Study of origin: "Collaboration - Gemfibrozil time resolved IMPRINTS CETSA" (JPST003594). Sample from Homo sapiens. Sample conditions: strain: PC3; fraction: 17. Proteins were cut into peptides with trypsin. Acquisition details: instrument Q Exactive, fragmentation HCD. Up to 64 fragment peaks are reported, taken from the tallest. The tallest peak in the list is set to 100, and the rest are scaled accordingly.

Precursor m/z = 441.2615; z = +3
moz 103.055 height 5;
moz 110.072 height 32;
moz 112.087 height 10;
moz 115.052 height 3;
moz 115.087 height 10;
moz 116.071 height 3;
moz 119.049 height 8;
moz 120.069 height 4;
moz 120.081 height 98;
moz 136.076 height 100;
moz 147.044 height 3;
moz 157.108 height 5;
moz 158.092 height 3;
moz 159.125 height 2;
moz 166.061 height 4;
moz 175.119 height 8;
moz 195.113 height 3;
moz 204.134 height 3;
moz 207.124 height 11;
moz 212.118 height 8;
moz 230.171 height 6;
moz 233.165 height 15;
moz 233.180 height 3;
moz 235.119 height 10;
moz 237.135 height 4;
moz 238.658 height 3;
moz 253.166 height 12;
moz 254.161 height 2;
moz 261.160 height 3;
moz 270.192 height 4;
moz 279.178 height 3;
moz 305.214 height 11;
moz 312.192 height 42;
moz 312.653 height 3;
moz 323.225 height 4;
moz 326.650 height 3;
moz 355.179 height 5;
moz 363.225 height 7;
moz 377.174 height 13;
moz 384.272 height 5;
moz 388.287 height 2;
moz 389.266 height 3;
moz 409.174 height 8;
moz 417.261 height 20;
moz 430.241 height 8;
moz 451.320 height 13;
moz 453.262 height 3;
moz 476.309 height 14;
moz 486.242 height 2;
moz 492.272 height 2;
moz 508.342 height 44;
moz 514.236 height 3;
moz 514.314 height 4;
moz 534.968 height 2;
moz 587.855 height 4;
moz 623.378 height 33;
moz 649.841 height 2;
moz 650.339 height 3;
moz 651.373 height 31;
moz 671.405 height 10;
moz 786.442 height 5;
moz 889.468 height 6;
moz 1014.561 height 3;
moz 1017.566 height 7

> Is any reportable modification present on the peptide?
Yes. The peptide carries the following: a TMTpro tag on K8.

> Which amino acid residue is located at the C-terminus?
K, that is, lysine.

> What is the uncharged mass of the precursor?
1320.763 Da, the result of (m/z minus 1.00728) times 3.

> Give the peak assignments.
451.320 -> y1, 508.342 -> y2, 671.405 -> y3, 453.262 -> y5^2, 587.855 -> y7^2, 261.160 -> b2, 417.261 -> b3, 514.314 -> b4, 651.373 -> b5, 233.165 -> a2, 389.266 -> a3, 623.378 -> a5, 207.124 -> PH-CO internal, 235.119 -> PH internal, 254.161 -> RP internal, 270.192 -> LR internal, 110.072 -> Imm-H, 112.087 -> Imm-R-NH3, 120.081 -> Imm-F, 136.076 -> Imm-Y, 305.214 -> intact tag

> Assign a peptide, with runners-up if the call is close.
FLRPHYGK(+304.21)
Estimated confidence: 99%

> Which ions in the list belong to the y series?
y1, y2, y3, y5 and y7.

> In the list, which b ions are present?
b2, b3, b4 and b5.

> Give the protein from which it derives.
26S proteasome non-ATPase regulatory subunit 2 (PSMD2, Q13200), residues 98 to 105.

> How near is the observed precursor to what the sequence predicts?
Calculated m/z: 441.2615; error: 0.0 ppm.